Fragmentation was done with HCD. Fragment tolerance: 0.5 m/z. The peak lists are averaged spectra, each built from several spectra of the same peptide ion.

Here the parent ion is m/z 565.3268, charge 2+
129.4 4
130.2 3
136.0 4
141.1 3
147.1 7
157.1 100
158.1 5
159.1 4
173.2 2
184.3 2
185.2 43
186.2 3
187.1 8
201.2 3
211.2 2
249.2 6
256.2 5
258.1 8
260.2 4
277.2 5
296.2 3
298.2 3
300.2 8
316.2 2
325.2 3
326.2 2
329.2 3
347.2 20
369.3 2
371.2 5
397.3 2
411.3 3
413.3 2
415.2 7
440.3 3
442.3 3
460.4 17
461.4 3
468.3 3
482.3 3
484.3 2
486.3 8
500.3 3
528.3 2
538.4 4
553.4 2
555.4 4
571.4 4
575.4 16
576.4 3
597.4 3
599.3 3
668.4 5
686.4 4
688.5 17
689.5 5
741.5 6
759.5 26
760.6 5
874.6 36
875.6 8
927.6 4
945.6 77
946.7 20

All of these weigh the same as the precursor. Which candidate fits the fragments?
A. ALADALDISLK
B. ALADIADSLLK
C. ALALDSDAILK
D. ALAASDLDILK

A
Totals of matched b and y ions: 14 for A, 12 for B, 10 for C and 6 for D.

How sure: 99%
Annotated peaks: 147.1 y1, 157.1 a2, 185.2 b2, 256.2 b3, 260.2 y2, 347.2 y3, 371.2 b4, 442.3 b5, 460.4 y4, 461.4 y4 isotope, 555.4 b6, 575.4 y5, 576.4 y5 isotope, 688.5 y6, 689.5 y6 isotope, 741.5 y7-H2O, 759.5 y7, 760.6 y7 isotope, 874.6 y8, 875.6 y8 isotope, 927.6 y9-H2O, 945.6 y9, 946.7 y9 isotope